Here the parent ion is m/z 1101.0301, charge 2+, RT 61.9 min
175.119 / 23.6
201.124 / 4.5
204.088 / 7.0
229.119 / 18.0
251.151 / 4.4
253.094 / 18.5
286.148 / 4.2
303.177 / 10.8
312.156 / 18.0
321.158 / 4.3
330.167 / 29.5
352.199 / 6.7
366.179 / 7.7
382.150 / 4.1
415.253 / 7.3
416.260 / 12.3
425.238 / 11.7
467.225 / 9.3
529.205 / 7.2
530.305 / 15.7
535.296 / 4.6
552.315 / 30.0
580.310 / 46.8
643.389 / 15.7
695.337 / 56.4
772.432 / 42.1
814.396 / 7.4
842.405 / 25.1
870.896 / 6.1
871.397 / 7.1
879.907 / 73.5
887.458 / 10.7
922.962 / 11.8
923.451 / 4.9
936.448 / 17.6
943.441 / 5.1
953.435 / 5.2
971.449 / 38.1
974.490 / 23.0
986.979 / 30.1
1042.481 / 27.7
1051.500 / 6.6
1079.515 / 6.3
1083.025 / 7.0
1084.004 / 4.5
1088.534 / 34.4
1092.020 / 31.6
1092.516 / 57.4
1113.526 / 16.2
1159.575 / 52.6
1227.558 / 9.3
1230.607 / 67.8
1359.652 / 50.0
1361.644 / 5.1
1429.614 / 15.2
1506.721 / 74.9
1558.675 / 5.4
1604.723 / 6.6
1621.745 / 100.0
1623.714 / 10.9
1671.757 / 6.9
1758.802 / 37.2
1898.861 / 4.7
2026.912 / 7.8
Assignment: VETLHDFEAANSDELNLQR
Certainty: 0.99
Elemental formula: C93H145N27O35
Theoretical neutral mass: 2200.0396 Da
Precursor error: +2.7 ppm
Intensity explained: 92%
Cleavages seen: 18 of 18
Residues the ladder does not order: none
Fragment assignments:
175.119 / 23.6 (y1)
201.124 / 4.5 (a2)
204.088 / 7.0 (n/a)
229.119 / 18.0 (b2)
251.151 / 4.4 (int(LH))
253.094 / 18.5 (int(HD))
286.148 / 4.2 (y2-NH3)
303.177 / 10.8 (y2)
312.156 / 18.0 (b3-H2O)
321.158 / 4.3 (n/a)
330.167 / 29.5 (b3)
352.199 / 6.7 (int(TLH))
366.179 / 7.7 (int(LHD))
382.150 / 4.1 (n/a)
415.253 / 7.3 (n/a)
416.260 / 12.3 (y3)
425.238 / 11.7 (b4-H2O)
467.225 / 9.3 (int(TLHD))
529.205 / 7.2 (int(HDFE))
530.305 / 15.7 (y4)
535.296 / 4.6 (n/a)
552.315 / 30.0 (a5)
580.310 / 46.8 (b5)
643.389 / 15.7 (y5)
695.337 / 56.4 (b6)
772.432 / 42.1 (y6)
814.396 / 7.4 (n/a)
842.405 / 25.1 (b7)
870.896 / 6.1 (y15-H2O++)
871.397 / 7.1 (y15-NH3++)
879.907 / 73.5 (y15++)
887.458 / 10.7 (y7)
922.962 / 11.8 (n/a)
923.451 / 4.9 (n/a)
936.448 / 17.6 (y16++)
943.441 / 5.1 (n/a)
953.435 / 5.2 (b8-H2O)
971.449 / 38.1 (b8)
974.490 / 23.0 (y8)
986.979 / 30.1 (y17++)
1042.481 / 27.7 (b9)
1051.500 / 6.6 (y18++)
1079.515 / 6.3 (n/a)
1083.025 / 7.0 (n/a)
1084.004 / 4.5 (n/a)
1088.534 / 34.4 (y9)
1092.020 / 31.6 (p-H2O++)
1092.516 / 57.4 (p-NH3++)
1113.526 / 16.2 (b10)
1159.575 / 52.6 (y10)
1227.558 / 9.3 (b11)
1230.607 / 67.8 (y11)
1359.652 / 50.0 (y12)
1361.644 / 5.1 (n/a)
1429.614 / 15.2 (b13)
1506.721 / 74.9 (y13)
1558.675 / 5.4 (b14)
1604.723 / 6.6 (y14-NH3)
1621.745 / 100.0 (y14)
1623.714 / 10.9 (n/a)
1671.757 / 6.9 (b15)
1758.802 / 37.2 (y15)
1898.861 / 4.7 (n/a)
2026.912 / 7.8 (n/a)

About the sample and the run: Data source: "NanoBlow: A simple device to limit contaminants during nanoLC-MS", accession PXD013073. Sampled organism(s): Mus musculus. Conditions of this sample: material: brain tryptic digest; dose: 100 ng peptide injected. Peptides were produced with trypsin as the protease. The spectra come from Q Exactive, and fragmentation was by HCD.